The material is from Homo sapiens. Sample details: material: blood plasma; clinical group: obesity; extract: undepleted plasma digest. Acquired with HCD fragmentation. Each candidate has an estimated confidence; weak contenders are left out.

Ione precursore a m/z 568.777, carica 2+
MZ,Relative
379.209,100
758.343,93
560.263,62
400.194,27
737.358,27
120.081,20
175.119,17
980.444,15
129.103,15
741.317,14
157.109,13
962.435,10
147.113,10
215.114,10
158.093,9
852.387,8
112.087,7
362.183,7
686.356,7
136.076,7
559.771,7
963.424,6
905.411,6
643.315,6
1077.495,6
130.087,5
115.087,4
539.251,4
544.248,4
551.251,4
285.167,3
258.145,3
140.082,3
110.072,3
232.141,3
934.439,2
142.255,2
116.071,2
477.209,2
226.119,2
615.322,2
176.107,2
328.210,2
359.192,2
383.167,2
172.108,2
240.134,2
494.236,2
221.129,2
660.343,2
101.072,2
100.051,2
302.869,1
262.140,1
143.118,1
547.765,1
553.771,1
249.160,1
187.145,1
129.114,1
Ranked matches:
- RQDGSVDFGR	near certain
Chemical formula: C46H73N17O17
Calculated mass: 1135.5370 Da
Matched intensity: 83%
Protein match: Fibrinogen beta chain (FGB, P02675)
Residues: 285-294
Species: Homo sapiens
Neutral mass: 1135.539 Da
What each peak is: y3 379.209 | b7 758.343 | p-17^2 560.263 | b3 400.194 | y7 737.358 | imm F 120.081 | y1 175.119 | y9 980.444 | b7-17 741.317 | y1-18 157.109 | b9 962.435 | y2-17 215.114 | y1-17 158.093 | y8 852.387 | imm R-17 112.087 | y3-17 362.183 | p-18^2 559.771 | y9-17 963.424 | b8 905.411 | b6 643.315 | b5 544.248 | b2 285.167 | y2 232.141 | a9 934.439 | y4-17 477.209 | a6 615.322 | b3-17 383.167 | y4 494.236 | imm Q 101.072 | a1 129.114